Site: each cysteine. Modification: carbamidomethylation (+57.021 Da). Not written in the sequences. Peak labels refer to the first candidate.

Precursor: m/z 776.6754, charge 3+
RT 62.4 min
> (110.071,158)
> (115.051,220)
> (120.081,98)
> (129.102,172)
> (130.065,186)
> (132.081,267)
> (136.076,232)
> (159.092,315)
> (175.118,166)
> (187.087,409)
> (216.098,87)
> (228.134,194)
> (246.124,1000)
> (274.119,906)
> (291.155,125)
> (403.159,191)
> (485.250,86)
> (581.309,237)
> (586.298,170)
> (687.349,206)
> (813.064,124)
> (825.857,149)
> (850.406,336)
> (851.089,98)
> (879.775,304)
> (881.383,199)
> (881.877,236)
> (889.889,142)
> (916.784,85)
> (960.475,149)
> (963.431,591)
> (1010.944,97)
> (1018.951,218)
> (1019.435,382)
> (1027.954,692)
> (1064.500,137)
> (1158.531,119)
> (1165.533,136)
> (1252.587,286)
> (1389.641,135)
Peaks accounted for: 175.118 = y(1), 485.250 = y(3), 586.298 = y(4), 687.349 = y(5), 850.406 = y(6), 1064.500 = y(8), 1165.533 = y(9), 1252.587 = y(10), 1389.641 = y(11), 825.857 = y(13)^2+, 889.889 = y(14)^2+, 963.431 = y(15)^2+, 1027.954 = y(16)^2+, 274.119 = b(2), 403.159 = b(3), 881.383 = y(14)-NH3^2+, 1018.951 = y(16)-H2O^2+, 1019.435 = y(16)-NH3^2+, 246.124 = a(2), 110.071 = immonium H, 120.081 = immonium F, 136.076 = immonium Y, 159.092 = immonium W, 881.877 = y(14)-NH3^2+ isotope
Candidate peptides: {"SWEFQTCHSTVDYTTFYR": "confident, 99%"}
Mods: only the fixed ones
Mass error: +3.9 ppm
Explained intensity: 71%
From protein: BMP-binding endothelial regulator protein (Bmper, Q8CJ69)
Observed mass: 2327.004 Da
Stretches of unproven order: S1-W2, T6-C7, V11-D12, F16-Y17

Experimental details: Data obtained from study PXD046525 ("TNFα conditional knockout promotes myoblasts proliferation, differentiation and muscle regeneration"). Taxonomy: Mus musculus. The sample: material: primary myoblasts; genotype: floxed control (Tnf flox); time: 2 days differentiation; extract: cytoplasmic protein fraction. Enzymatic digestion was performed using trypsin. Fragmentation was carried out by HCD, with Orbitrap Exploris 480 as the instrument.